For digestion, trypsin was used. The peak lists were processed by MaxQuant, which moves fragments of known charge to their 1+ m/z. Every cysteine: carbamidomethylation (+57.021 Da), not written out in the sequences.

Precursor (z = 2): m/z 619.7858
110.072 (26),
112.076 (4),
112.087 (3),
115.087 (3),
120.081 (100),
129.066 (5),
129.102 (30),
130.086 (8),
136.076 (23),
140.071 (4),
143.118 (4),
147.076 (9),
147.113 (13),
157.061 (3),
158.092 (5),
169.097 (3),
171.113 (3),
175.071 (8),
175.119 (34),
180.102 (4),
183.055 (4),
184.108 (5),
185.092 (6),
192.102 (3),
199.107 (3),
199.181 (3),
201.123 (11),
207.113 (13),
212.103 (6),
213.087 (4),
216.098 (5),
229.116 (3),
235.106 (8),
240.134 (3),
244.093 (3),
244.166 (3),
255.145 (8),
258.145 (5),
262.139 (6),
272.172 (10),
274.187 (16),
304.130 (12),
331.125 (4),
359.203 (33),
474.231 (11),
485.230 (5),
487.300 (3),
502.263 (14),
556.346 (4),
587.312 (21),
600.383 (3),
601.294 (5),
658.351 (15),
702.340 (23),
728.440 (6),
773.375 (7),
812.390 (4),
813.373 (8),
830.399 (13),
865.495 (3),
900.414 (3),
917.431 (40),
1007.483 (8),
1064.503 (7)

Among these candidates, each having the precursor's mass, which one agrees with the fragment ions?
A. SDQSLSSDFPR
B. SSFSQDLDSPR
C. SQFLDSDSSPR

(B)
In terms of matched b and y ions, the counts are 3 for A, 10 for B and 4 for C.

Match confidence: 99%
Ion assignments:
175.12	y1+
272.17	y2+
359.20	y3+
474.23	y4+
587.31	y5+
702.34	y6+
830.40	y7+
917.43	y8+
1064.50	y9+
175.07	b2+
158.09	y1-NH3+
255.15	y2-NH3+
812.39	y7-H2O+
813.37	y7-NH3+
900.41	y8-NH3+
157.06	b2-H2O+
304.13	b3-H2O+
147.08	a2+
185.09	int SP
201.12	int DL-CO
207.11	int SF-CO
216.10	int SQ
229.12	int DL
235.11	int SF
244.09	int QD
331.13	int SQD
112.09	R-NH3 immonium
120.08	F immonium